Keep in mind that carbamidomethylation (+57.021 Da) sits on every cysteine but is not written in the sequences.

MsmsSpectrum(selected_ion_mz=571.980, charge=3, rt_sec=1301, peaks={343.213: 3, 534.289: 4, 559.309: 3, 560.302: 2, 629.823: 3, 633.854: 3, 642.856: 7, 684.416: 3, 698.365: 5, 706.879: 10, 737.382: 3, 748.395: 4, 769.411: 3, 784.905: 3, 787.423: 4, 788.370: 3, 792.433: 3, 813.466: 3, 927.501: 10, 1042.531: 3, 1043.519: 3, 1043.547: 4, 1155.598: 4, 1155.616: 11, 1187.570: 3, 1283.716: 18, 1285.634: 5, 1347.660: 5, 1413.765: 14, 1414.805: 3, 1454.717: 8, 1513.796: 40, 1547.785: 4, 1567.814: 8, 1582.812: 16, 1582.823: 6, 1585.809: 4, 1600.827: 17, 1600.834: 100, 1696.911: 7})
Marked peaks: 684.42 y6; 813.47 y7; 927.50 y8; 1042.53 y9; 1155.62 y10; 1283.72 y11; 706.88 y12++; 1513.80 y13; 1600.83 y14; 559.31 b5; 787.42 b7; 1567.81 b14; 633.85 y11-NH3++; 698.37 y12-NH3++; 748.40 y13-H2O++; 1582.82 y14-H2O; 769.41 b7-H2O
Interpretation: ISTEKLDNENRVPAK (very high, 99%)
Calculated mass: 1712.9057 Da
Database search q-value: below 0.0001
Precursor neutral mass: 1712.918 Da
Residues the ladder does not order: N10-A14

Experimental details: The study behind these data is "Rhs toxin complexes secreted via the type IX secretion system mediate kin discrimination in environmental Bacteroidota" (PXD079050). Source species: Chryseobacterium nematophagum. Experimental condition: material: culture supernatant (secreted proteins); genotype: wild type; time: overnight culture; extract: TCA precipitation. Proteolysis: trypsin. Acquired on timsTOF HT.